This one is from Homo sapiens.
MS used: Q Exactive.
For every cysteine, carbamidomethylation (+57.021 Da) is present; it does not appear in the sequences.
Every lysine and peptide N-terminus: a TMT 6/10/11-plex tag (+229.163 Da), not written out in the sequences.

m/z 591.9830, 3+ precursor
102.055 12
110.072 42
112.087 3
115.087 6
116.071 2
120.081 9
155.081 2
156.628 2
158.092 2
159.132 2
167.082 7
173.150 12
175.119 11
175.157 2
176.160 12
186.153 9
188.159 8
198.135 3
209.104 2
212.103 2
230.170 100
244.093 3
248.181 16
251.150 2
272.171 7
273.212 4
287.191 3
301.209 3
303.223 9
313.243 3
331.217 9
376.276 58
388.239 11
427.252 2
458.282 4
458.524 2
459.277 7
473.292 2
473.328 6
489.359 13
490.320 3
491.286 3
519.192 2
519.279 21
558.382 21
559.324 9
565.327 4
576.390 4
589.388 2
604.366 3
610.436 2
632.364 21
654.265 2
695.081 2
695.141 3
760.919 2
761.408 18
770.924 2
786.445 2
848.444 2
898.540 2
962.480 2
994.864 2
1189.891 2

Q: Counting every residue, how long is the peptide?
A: 11 residues in total.

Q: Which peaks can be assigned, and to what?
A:
y1: 376.276
y2: 489.359
b1: 331.217
b2: 388.239
b3: 519.279
b4: 632.364
b5: 761.408
b6: 848.444
b7: 962.480
y3-H3PO4: 558.382
y6-H3PO4++: 458.282
a1: 303.223
a3: 491.286
a4: 604.366
parent-H3PO4+++: 559.324
imm(E): 102.055
imm(R-NH3): 112.087
tag ion: 230.170

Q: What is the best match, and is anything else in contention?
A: TGMIESNRS[Phospho]IK
Chance of being right: 85%
Could also be: TGMIES[Phospho]NRSIK (prob. 10%)
These differ only in where the modification sits.

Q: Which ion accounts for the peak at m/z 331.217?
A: m/z 331.217 is due to b1, that is, the first residue (T), charge 1+.

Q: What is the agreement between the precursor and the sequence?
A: Calculated m/z 591.9827 implies an error of +0.6 ppm.